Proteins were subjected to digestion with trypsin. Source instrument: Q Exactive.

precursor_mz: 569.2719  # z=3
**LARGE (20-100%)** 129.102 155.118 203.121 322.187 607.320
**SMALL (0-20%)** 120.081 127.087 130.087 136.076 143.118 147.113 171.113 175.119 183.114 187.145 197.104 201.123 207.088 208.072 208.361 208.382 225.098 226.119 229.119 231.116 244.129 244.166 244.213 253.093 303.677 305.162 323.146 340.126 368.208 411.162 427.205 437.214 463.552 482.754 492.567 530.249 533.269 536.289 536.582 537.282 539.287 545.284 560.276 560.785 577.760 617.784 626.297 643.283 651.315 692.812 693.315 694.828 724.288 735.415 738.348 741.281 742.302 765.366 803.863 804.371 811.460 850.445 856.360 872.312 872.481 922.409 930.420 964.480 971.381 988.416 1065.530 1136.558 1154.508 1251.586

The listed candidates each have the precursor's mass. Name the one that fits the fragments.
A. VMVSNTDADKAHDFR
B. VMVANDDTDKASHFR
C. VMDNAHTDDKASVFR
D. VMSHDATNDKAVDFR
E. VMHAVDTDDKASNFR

D fits best. Matching b and y ions: 7 for A, 6 for B, 7 for C, 22 for D and 6 for E.

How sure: very high, 99%
Fragment assignments: 175.119 = y_1 | 322.187 = y_2 | 437.214 = y_3 | 536.289 = y_4 | 607.320 = y_5 | 735.415 = y_6 | 368.208 = y_6^2 | 850.445 = y_7 | 964.480 = y_8 | 482.754 = y_8^2 | 1065.530 = y_9 | 533.269 = y_9^2 | 1136.558 = y_10 | 1251.586 = y_11 | 626.297 = y_11^2 | 694.828 = y_12^2 | 738.348 = y_13^2 | 492.567 = y_13^3 | 803.863 = y_14^2 | 231.116 = b_2 | 856.360 = b_8 | 971.381 = b_9 | 692.812 = b_13^2 | 305.162 = y_2-NH3 | 560.276 = y_10-NH3^2 | 617.784 = y_11-NH3^2 | 203.121 = a_2 | 143.118 = internal-AV-CO | 171.113 = internal-AV | 197.104 = internal-SH-CO | 207.088 = internal-SH-H2O | 225.098 = internal-SH | 244.129 = internal-DK | 253.093 = internal-HD | 340.126 = internal-SHD | 411.162 = internal-SHDA | 120.081 = imm. F | 693.315 = b_13^2 isotope | 804.371 = y_14^2 isotope